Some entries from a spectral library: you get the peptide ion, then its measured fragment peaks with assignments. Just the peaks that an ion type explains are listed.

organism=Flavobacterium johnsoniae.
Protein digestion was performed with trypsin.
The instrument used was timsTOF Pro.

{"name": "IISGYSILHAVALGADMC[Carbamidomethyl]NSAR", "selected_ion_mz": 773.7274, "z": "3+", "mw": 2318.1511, "ions": [
  {"mz": 314.210, "intensity": 36, "assignment": "b3"},
  {"mz": 333.190, "intensity": 58, "assignment": "y3"},
  {"mz": 528.296, "intensity": 30, "assignment": "b10(2+)"},
  {"mz": 547.740, "intensity": 29, "assignment": "y10(2+)"},
  {"mz": 607.259, "intensity": 55, "assignment": "y5"},
  {"mz": 621.313, "intensity": 39, "assignment": "b6"},
  {"mz": 738.301, "intensity": 61, "assignment": "y6"},
  {"mz": 853.321, "intensity": 35, "assignment": "y7"},
  {"mz": 963.381, "intensity": 22, "assignment": "y9-H2O"},
  {"mz": 964.375, "intensity": 22, "assignment": "y9-NH3"},
  {"mz": 974.976, "intensity": 35, "assignment": "y18(2+)"},
  {"mz": 981.385, "intensity": 165, "assignment": "y9"},
  {"mz": 1094.467, "intensity": 45, "assignment": "y10"},
  {"mz": 1165.517, "intensity": 25, "assignment": "y11"},
  {"mz": 2005.966, "intensity": 114, "assignment": "y19"},
  {"mz": 2074.983, "intensity": 97, "assignment": "y20-H2O"},
  {"mz": 2092.990, "intensity": 1000, "assignment": "y20"},
  {"mz": 2206.063, "intensity": 185, "assignment": "y21"}
]}
Estimated confidence: 0.99